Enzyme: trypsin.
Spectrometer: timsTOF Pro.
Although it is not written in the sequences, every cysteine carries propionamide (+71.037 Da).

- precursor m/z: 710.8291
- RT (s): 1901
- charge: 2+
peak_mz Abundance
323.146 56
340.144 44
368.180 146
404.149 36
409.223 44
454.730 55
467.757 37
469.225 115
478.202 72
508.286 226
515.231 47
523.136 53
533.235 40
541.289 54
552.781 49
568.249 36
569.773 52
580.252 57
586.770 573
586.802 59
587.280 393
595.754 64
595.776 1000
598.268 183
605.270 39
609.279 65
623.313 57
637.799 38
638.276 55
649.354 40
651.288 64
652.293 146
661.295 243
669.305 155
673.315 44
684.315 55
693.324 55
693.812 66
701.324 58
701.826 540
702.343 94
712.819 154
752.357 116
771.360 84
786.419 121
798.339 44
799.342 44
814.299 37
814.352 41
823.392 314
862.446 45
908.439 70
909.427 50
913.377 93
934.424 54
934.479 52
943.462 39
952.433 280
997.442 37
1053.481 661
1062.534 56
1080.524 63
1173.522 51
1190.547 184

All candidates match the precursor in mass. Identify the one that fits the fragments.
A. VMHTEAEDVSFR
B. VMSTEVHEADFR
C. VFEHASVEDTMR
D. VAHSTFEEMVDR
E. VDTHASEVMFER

Pick A, VMHTEAEDVSFR.

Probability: 0.99
Assignments: {"368.180": "b3", "409.223": "y3", "469.225": "b4", "508.286": "y4", "580.252": "b5-H2O", "586.770": "y10-H2O²⁺", "595.776": "y10²⁺", "598.268": "b5", "623.313": "y5", "651.288": "b6-H2O", "652.293": "y11-H2O²⁺", "661.295": "y11²⁺", "669.305": "b6", "701.826": "precursor-H2O²⁺", "752.357": "y6", "798.339": "b7", "799.342": "b7 isotope", "823.392": "y7", "913.377": "b8", "934.424": "y8-H2O", "952.433": "y8", "1053.481": "y9", "1173.522": "y10-NH3", "1190.547": "y10"}